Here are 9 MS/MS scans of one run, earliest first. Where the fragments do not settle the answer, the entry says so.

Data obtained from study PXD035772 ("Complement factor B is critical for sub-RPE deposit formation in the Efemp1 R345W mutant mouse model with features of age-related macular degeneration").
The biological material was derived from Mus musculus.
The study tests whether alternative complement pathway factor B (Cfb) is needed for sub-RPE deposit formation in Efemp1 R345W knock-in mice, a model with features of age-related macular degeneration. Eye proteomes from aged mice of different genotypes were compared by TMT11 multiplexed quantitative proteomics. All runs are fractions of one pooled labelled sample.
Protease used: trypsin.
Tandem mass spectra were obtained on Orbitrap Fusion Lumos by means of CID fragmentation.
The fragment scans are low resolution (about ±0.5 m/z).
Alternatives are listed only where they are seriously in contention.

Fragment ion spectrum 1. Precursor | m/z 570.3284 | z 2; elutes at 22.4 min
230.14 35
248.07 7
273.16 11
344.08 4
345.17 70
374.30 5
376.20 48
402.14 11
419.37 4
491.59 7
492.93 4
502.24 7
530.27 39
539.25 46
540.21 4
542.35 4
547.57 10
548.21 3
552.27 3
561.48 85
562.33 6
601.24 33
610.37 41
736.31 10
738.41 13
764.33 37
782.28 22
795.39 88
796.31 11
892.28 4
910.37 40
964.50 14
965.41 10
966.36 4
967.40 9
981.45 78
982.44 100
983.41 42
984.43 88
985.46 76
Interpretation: [TMT6plex]-DPPAGAARR (60%)
Explained peaks:
y3 402.14
y5 530.27
y6 601.24
y8 795.39
b1 345.17
b3 539.25
b4 610.37
b6 738.41
p-H2O++ 561.48
b3 M+1 540.21
y8 M+1 796.31

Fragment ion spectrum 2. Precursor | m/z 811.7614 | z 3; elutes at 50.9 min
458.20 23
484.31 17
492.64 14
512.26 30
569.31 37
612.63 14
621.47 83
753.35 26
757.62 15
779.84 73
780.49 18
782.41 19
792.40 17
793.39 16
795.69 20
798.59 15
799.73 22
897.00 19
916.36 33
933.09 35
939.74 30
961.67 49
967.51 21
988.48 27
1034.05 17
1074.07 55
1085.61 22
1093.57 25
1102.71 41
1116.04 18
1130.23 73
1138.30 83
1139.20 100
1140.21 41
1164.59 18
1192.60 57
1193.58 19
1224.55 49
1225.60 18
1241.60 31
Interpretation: unknown

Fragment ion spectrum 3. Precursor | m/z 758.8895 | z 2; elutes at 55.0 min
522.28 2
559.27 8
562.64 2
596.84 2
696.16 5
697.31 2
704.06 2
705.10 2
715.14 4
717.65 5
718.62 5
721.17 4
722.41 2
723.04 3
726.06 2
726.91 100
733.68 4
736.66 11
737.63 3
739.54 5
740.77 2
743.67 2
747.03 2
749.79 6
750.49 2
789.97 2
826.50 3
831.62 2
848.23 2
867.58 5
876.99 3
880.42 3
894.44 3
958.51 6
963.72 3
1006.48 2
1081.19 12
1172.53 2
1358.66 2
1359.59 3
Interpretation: [TMT6plex]-DVDSAYM[Oxidation]NK[TMT6plex] (90%)
Elemental formula: C59[13C]8H107N13[15N]2O22S
Monoisotopic mass: 1515.7645 Da
Bond coverage: 2 of 8
Protein's organism: Mus musculus
Explained peaks:
y6 958.51
b3 559.27
b6 880.42

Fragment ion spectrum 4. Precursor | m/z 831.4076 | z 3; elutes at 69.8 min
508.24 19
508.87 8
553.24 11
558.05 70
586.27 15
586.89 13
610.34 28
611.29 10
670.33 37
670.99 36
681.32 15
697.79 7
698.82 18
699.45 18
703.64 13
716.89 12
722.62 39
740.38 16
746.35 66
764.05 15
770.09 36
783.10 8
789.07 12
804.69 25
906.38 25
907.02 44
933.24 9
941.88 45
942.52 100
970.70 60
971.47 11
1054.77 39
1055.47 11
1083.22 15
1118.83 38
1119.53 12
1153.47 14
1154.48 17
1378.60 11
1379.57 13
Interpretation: unidentified

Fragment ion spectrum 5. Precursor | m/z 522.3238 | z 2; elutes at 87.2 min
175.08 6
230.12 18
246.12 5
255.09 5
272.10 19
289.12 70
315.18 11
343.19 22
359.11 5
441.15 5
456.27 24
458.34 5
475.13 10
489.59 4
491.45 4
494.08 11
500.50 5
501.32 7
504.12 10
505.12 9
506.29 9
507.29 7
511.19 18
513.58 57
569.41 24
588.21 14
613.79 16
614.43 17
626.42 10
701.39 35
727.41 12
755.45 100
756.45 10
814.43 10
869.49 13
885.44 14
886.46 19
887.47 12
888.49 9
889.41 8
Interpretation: [TMT6plex]-LLVAENR (50%) or [TMT6plex]-ILVAENR (35%)
The I/L forms fit the peaks equally well.
Explained peaks for the first candidate:
y1 175.08
y2 289.12
y5 588.21
y6 701.39
b1 343.19
b2 456.27
b4 626.42
b5 755.45
b6 869.49
y2-NH3 272.10
a1 315.18
p-H2O++ 513.58
b5 M+1 756.45

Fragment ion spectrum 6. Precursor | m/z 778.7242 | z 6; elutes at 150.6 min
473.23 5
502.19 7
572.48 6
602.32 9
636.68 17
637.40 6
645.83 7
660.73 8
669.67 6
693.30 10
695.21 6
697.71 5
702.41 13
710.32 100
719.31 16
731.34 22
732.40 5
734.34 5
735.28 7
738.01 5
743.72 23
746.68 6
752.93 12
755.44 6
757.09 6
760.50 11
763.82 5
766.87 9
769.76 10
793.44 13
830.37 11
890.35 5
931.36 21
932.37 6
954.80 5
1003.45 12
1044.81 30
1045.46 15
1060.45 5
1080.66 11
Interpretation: no confident match

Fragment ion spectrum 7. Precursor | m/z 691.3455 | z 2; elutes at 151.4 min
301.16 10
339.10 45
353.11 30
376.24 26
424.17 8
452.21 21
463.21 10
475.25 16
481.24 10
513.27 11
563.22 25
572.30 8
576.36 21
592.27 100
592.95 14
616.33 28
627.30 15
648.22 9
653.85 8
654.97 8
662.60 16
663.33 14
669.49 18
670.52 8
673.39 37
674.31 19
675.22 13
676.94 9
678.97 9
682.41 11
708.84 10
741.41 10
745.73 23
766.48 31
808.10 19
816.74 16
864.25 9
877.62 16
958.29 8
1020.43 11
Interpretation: no peptide assigned

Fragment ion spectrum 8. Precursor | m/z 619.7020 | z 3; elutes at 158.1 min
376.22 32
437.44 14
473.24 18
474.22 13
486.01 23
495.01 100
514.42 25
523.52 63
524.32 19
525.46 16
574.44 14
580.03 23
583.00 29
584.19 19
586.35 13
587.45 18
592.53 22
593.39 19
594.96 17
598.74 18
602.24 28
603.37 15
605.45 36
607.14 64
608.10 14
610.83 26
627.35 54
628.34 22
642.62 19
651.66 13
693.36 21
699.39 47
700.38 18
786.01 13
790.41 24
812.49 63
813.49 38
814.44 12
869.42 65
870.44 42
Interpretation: no confident match

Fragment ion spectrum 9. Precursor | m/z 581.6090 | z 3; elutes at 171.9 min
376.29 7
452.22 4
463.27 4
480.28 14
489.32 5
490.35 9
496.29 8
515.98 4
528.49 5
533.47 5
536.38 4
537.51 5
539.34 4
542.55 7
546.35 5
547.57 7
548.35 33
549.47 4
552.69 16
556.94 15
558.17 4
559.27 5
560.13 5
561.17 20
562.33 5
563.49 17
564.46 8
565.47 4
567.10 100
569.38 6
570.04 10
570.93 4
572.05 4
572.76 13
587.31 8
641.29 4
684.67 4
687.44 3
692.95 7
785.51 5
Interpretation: unknown